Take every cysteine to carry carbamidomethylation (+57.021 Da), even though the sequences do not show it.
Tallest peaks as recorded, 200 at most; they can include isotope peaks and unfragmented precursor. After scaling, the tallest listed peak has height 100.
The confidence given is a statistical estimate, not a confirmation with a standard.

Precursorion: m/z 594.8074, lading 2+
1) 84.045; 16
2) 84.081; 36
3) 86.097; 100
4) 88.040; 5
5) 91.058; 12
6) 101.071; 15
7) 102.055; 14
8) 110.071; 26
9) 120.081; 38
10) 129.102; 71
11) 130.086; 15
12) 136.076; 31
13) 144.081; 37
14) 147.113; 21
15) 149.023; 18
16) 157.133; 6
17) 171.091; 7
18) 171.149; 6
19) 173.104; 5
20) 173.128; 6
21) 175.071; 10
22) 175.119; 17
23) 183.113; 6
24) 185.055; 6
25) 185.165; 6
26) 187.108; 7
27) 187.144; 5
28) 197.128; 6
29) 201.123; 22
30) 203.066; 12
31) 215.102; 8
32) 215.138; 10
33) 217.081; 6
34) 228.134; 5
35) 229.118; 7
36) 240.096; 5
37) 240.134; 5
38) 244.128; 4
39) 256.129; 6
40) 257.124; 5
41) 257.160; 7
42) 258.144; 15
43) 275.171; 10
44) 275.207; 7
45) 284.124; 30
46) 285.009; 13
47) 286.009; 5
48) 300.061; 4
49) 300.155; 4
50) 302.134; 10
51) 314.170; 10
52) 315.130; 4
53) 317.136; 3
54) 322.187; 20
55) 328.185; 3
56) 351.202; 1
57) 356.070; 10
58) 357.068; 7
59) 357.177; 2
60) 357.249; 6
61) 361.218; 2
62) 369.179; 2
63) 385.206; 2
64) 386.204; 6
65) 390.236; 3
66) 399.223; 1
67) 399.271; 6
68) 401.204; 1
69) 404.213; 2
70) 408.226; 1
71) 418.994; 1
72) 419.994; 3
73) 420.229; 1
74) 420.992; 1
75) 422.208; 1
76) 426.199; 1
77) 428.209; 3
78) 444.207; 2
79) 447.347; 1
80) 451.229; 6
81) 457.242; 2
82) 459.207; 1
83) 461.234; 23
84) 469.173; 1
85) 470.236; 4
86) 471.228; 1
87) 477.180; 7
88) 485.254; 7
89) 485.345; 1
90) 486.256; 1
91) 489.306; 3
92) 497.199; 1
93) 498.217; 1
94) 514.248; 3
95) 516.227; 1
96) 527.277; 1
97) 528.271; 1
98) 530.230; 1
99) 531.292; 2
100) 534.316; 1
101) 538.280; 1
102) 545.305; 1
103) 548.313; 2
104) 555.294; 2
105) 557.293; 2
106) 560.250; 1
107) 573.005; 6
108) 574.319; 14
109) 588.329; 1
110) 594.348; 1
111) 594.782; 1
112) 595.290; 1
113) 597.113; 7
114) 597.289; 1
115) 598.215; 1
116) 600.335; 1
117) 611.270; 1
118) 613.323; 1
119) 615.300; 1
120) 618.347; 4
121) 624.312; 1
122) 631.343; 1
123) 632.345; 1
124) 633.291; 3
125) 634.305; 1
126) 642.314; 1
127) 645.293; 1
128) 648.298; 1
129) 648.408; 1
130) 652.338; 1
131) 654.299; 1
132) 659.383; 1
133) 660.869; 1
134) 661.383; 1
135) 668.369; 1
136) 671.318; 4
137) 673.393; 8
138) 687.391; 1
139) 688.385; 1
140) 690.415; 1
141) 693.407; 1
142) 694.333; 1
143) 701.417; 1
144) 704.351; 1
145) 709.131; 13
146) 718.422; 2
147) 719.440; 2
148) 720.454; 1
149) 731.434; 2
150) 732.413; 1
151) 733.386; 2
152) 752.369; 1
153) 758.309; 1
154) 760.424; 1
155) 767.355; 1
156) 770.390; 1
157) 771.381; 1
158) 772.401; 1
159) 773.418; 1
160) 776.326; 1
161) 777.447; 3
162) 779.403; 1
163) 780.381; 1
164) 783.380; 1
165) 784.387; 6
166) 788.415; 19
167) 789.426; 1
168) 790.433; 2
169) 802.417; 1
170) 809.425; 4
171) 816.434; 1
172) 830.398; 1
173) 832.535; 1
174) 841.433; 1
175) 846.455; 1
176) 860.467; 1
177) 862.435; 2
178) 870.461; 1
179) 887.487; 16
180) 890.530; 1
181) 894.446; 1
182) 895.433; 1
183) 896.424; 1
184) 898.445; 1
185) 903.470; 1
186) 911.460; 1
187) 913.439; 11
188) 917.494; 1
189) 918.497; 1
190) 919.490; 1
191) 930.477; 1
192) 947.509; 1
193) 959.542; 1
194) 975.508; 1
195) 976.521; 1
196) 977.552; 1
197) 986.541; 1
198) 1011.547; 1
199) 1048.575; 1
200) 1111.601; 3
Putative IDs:
  DSVVDVIGEQK: 99%
Mods: none | Calculated mass: 1187.6034 Da | Precursor error: -2.6 ppm | Share of listed intensity explained: 46% | Bond coverage: 9 of 10 | Protein match: Isocitrate dehydrogenase [NAD] subunit, mitochondrial (G4V5Y0) | Protein positions: 360-370 | Taxon: Schistosoma mansoni | Order not shown by the fragments: D1-S2
Identified fragments: 147.113 y1; 275.171 y2; 404.213 y3; 461.234 y4; 574.319 y5; 673.393 y6; 788.415 y7; 887.487 y8; 986.541 y9; 203.066 b2; 302.134 b3; 401.204 b4; 516.227 b5; 615.300 b6; 129.102 y1-18; 130.086 y1-17; 257.160 y2-18; 258.144 y2-17; 386.204 y3-18; 444.207 y4-17; 557.293 y5-17; 771.381 y7-17; 870.461 y8-17; 185.055 b2-18; 284.124 b3-18; 498.217 b5-18; 597.289 b6-18; 88.040 a1; 175.071 a2; 300.155 IGE internal; 314.170 VVD internal; 315.130 GEQ internal; 328.185 DVI internal; 385.206 DVIG internal; 399.223 VIGE internal; 84.045 imm(E-18); 84.081 imm(K-17); 86.097 imm(L/I); 101.071 imm(Q); 102.055 imm(E)

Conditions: Taxonomy: Schistosoma mansoni. The sample: material: male posterior third (back end); time: adult, 45 days after mouse infection; sex: male. The digesting enzyme was trypsin.